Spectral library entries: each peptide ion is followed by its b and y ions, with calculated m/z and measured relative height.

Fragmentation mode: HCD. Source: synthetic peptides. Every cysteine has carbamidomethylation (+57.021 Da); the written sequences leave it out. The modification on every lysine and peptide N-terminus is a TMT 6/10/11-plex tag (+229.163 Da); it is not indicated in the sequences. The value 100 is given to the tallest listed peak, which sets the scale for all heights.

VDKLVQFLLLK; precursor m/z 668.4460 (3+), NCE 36
- 376.276 100 "y1"
- 444.266 65 "b2"
- 457.807 18 "b4²⁺"
- 489.360 55 "y2"
- 507.342 36 "b5²⁺"
- 571.371 74 "b6²⁺"
- 602.444 58 "y3"
- 644.905 41 "b7²⁺"
- 701.447 32 "b8²⁺"
- 757.989 41 "b9²⁺"
- 780.536 89 "y9²⁺"
- 838.050 19 "y10²⁺"
- 862.596 31 "y5"

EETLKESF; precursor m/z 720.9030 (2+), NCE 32
- 359.213 40 "b1"
- 488.255 60 "b2"
- 530.326 40 "b5²⁺"
- 589.303 40 "b3"
- 594.847 100 "b6²⁺"
- 638.363 60 "b7²⁺"
- 702.387 40 "b4"
- 739.419 20 "y4"
- 953.551 20 "y6"
- 1082.593 20 "y7"

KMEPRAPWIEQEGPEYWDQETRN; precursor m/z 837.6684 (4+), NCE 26
- 133.061 3 "y1"
- 289.162 9 "y2"
- 381.672 1 "y6²⁺"
- 390.210 18 "y3"
- 424.259 12 "b3²⁺"
- 474.712 8 "y7²⁺"
- 519.252 14 "y4"
- 523.311 7 "b9³⁺"
- 556.244 12 "y8²⁺"
- 566.325 28 "b10³⁺"
- 586.355 2 "b6²⁺"
- 609.011 49 "b11³⁺"
- 647.311 26 "y5"
- 652.026 94 "b12³⁺"
- 669.291 51 "y10²⁺"
- 671.033 100 "b13³⁺"
- 697.802 27 "y11²⁺"
- 703.384 6 "b14³⁺"
- 727.921 6 "b8²⁺"
- 746.398 86 "b15³⁺"
- 762.338 62 "y6"
- 784.463 17 "b9²⁺"
- 800.752 45 "b16³⁺"
- 826.353 3 "y13²⁺"
- 834.388 2 "y20³⁺"
- 847.511 2 "b3"
- 848.984 25 "b10²⁺"
- 862.779 9 "b17³⁺"
- 901.121 18 "b18³⁺"
- 913.013 22 "b11²⁺"
- 943.807 6 "b19³⁺"
- 948.417 45 "y7"
- 977.535 48 "b12²⁺"
- 986.821 4 "b20³⁺"
- 1006.045 57 "b13²⁺"
- 1020.504 3 "b21³⁺"
- 1072.538 2 "b22³⁺"
- 1111.480 18 "y8"
- 1119.093 21 "b15²⁺"
- 1200.625 11 "b16²⁺"
- 1240.523 3 "y9"
- 1337.576 8 "y10"
- 1394.597 6 "y11"

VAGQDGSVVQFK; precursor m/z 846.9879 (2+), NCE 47
- 329.239 100 "b1"
- 376.276 40 "y1"
- 400.276 46 "b2"
- 457.297 25 "b3"
- 523.344 25 "y2"
- 585.356 14 "b4"
- 651.403 10 "y3"
- 700.383 28 "b5"
- 750.471 6 "y4"
- 757.404 14 "b6"
- 844.436 26 "b7"
- 943.505 5 "b8"
- 993.593 2 "y7"
- 1042.573 2 "b9"

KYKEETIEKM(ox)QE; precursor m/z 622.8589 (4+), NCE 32
- 148.060 11 "y1"
- 276.119 4 "y2"
- 294.218 5 "b1²⁺"
- 369.921 5 "b3³⁺"
- 375.749 2 "b2²⁺"
- 412.935 21 "b4³⁺"
- 423.154 5 "y3"
- 455.950 32 "b5³⁺"
- 489.632 41 "b6³⁺"
- 527.327 36 "b7³⁺"
- 570.341 100 "b8³⁺"
- 683.421 9 "b5²⁺"
- 689.427 50 "b9³⁺"
- 733.945 14 "b6²⁺"
- 738.439 13 "b10³⁺"
- 780.412 6 "y4"
- 781.125 4 "b11³⁺"
- 790.487 5 "b7²⁺"
- 855.008 8 "b8²⁺"
- 909.455 8 "y5"

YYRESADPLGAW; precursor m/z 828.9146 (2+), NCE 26
- 205.097 8 "y1"
- 276.134 3 "y2"
- 333.156 1 "y3"
- 393.234 2 "b1"
- 500.258 1 "b6²⁺"
- 543.293 25 "y5"
- 557.772 100 "b7²⁺"
- 606.298 3 "b8²⁺"
- 662.840 9 "b9²⁺"
- 691.351 12 "b10²⁺"
- 726.870 29 "b11²⁺"
- 841.441 1 "b4"
- 999.510 1 "b6"
- 1114.537 43 "b7"
- 1264.596 1 "y11"
- 1324.673 4 "b9"
- 1381.695 4 "b10"
- 1452.732 3 "b11"

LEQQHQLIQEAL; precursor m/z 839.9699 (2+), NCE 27
- 203.139 2 "y2"
- 332.182 2 "y3"
- 343.254 2 "b1"
- 460.240 14 "y4"
- 472.297 2 "b2"
- 497.269 32 "b6²⁺"
- 553.811 53 "b7²⁺"
- 573.324 4 "y5"
- 600.355 2 "b3"
- 610.353 51 "b8²⁺"
- 674.383 56 "b9²⁺"
- 686.408 2 "y6"
- 728.414 6 "b4"
- 738.904 100 "b10²⁺"
- 774.423 91 "b11²⁺"
- 814.467 2 "y7"
- 865.473 11 "b5"
- 951.526 2 "y8"
- 993.531 10 "b6"
- 1106.616 11 "b7"
- 1219.700 19 "b8"
- 1347.758 1 "b9"

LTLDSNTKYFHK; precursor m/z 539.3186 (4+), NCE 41
- 257.171 30 "y2²⁺"
- 330.705 4 "y3²⁺"
- 343.254 19 "b1"
- 376.276 100 "y1"
- 444.302 32 "b2"
- 513.335 60 "y2"
- 557.386 20 "b3"
- 590.866 11 "y5²⁺"
- 641.390 10 "y6²⁺"
- 660.403 24 "y3"
- 666.400 35 "b8²⁺"
- 672.413 39 "b4"
- 698.411 4 "y7²⁺"
- 747.932 13 "b9²⁺"
- 759.445 12 "b5"
- 823.466 10 "y4"
- 873.488 6 "b6"

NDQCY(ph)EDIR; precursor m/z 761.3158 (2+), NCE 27
- 175.119 9 "y1"
- 288.203 100 "y2"
- 344.213 3 "b1"
- 403.230 2 "y3"
- 459.240 15 "b2"
- 587.299 3 "b3"
- 747.329 2 "b4"
- 1063.391 2 "y7"
- 1119.402 2 "b6"
- 1178.418 1 "y8"
- 1234.428 45 "b7"
- 1347.513 3 "b8"

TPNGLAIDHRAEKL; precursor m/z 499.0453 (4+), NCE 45
- 132.102 1 "y1"
- 331.218 74 "b1"
- 423.274 5 "y5²⁺"
- 428.271 1 "b2"
- 489.360 7 "y2"
- 491.803 100 "y6²⁺"
- 542.314 16 "b3"
- 549.317 15 "y7²⁺"
- 599.335 61 "b4"
- 605.859 9 "y8²⁺"
- 618.402 5 "y3"
- 641.377 20 "y9²⁺"
- 689.440 15 "y4"
- 712.419 9 "b5"
- 726.430 2 "y11²⁺"
- 783.456 3 "b6"